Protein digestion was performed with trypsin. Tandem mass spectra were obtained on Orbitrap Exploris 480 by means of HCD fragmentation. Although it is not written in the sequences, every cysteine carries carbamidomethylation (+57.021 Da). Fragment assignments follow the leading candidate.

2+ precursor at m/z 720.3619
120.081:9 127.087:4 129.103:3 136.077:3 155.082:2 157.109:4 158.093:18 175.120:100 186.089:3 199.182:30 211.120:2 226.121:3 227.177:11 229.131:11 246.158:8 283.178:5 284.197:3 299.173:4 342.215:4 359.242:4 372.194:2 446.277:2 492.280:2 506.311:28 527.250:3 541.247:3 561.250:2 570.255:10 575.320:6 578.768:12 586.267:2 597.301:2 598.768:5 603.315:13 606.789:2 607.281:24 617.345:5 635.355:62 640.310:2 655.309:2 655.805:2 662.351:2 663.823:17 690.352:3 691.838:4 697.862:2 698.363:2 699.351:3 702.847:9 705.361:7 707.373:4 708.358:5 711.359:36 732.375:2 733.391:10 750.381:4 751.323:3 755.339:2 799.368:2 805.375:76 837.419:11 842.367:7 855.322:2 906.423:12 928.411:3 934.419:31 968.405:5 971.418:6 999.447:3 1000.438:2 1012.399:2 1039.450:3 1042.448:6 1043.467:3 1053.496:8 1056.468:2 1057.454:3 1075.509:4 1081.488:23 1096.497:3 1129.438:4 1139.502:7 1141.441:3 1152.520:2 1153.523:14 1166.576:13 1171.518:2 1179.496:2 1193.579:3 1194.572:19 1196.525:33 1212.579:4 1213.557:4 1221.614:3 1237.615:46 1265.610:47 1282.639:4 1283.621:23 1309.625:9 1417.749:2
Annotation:
y1 +R 175.120
y2 +A 246.158
y3 +L 359.242
y4 +F 506.311
y5 +E 635.355
y6 +D 750.381
y7 +S 837.419
y10++ +PAE[Cation:Na] 578.768
y11 +G 1213.557
y11++ 607.281
y12++ +L 663.823
b2 +IL 227.177
b3 +G 284.197
b6 +PAE[Cation:Na] 603.315
b7 +S 690.352
b8 +D 805.375
b9 +E 934.419
b10 +F 1081.488
b11 +L 1194.572
b12 +A 1265.610
y1-H2O 157.109
y1-NH3 158.093
y2-NH3 229.131
y3-NH3 342.215
y5-H2O 617.345
y6-H2O 732.375
y8-NH3 971.418
y9-NH3 1042.448
y10-NH3 1139.502
y10-NH3++ 570.255
y11-NH3 1196.525
y11-NH3++ 598.768
y12-NH3++ 655.309
a2 199.182
a6 575.320
a7 662.351
a9 906.423
a10 1053.496
a11 1166.576
a12 1237.615
prec-H2O++ 711.359
internal GP-CO 127.087
internal GP 155.082
internal GPA 226.121
immonium F 120.081
y12-NH3++ iso1 655.805
Matches:
#1 ILGPAESDEFLAR with a sodium ion in place of a proton (+21.982 Da) (unlocalised), strong